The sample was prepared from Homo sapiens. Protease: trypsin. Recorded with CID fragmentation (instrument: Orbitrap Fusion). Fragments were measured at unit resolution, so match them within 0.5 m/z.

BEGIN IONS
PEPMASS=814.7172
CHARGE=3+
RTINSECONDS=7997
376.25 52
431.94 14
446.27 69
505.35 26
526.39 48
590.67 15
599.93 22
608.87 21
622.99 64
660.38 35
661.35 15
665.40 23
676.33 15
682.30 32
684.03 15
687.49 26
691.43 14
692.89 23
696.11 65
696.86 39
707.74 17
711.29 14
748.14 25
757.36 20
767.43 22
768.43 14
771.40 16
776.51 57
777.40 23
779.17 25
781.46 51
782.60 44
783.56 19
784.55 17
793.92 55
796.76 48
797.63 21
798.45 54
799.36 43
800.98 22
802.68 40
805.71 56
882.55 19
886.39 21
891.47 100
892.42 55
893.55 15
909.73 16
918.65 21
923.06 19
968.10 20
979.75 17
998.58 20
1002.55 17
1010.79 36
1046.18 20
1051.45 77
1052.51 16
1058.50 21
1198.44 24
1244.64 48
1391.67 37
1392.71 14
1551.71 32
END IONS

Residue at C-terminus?
Residue: lysine (K).

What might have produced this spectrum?
(tmt)-LTSEPEGDWFC(cam)PEC(cam)EK(tmt) (prob. 0.99)

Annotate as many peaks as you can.
891.47  y5
1051.45  y6
446.27  y5++
696.11  b10++
622.99  b9++
776.51  b11++
892.42  y5 isotope
376.25  y1
526.39  y6++
1244.64  b9
1391.67  b10
660.38  b4
1551.71  b11
505.35  y2
687.49  b10-H2O++
779.17  y10++
1198.44  y7
665.40  y3
692.89  y8++
767.43  b11-H2O++
599.93  y7++
1058.50  b8
886.39  b6
757.36  b5
1052.51  y6 isotope
661.35  b4 isotope
684.03  y8-H2O++
1392.71  b10 isotope

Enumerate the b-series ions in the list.
b4, b5, b6, b8, b9, b10 and b11.

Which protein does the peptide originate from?
MYND-type zinc finger-containing chromatin reader ZMYND8 (ZMYND8, Q9ULU4), residues 117 to 132.

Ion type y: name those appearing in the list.
y1, y2, y3, y5, y6, y7, y8 and y10.